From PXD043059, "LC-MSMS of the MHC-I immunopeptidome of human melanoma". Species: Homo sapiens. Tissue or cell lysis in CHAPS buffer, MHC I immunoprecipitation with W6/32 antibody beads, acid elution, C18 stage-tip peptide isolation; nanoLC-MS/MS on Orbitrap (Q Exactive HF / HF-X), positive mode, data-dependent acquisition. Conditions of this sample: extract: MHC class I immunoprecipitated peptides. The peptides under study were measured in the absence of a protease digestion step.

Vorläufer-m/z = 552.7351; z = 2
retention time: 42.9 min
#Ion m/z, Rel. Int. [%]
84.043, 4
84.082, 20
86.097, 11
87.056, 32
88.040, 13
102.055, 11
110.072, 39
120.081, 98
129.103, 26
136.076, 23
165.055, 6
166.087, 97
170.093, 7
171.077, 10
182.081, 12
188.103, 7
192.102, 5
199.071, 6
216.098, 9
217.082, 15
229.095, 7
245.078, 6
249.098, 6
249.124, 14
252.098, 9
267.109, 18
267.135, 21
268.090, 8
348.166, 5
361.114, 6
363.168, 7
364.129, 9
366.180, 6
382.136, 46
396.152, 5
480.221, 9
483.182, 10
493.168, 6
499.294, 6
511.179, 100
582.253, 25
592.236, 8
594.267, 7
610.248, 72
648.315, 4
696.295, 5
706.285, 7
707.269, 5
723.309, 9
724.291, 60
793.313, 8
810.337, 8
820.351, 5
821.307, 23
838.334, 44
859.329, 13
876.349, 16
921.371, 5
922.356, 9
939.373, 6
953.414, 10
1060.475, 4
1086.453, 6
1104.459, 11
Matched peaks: 166.087 = y1 +F; 267.135 = y2 +T; 245.078 = b2 +DE; 382.136 = b3 +H; 511.179 = b4 +E; 610.248 = b5 +V; 724.291 = b6 +N; 838.334 = b7 +N; 939.373 = b8 +T; 249.124 = y2-H2O; 363.168 = y3-H2O; 364.129 = b3-H2O; 493.168 = b4-H2O; 592.236 = b5-H2O; 706.285 = b6-H2O; 707.269 = b6-NH3; 821.307 = b7-NH3; 921.371 = b8-H2O; 922.356 = b8-NH3; 88.040 = a1; 217.082 = a2; 483.182 = a4; 582.253 = a5; 696.295 = a6; 810.337 = a7; 1104.459 = parent; 188.103 = internal NT-CO; 216.098 = internal NT; 229.095 = internal NN; 249.098 = internal EH-H2O; 267.109 = internal EH; 348.166 = internal HEV-H2O; 366.180 = internal HEV; 396.152 = internal EHE; 480.221 = internal HEVN; 87.056 = immonium N; 102.055 = immonium E; 110.072 = immonium H; 120.081 = immonium F
Proposed peptide: DEHEVNNTF [firm]
Modified residues: none
Molecular formula: C46H65N13O19
Theoretical neutral mass: 1103.4520 Da
Error: +3.3 ppm
Bond coverage: 7 of 8
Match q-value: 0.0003
Protein's organism: Homo sapiens
Order not fixed by the main ion series: D1-E2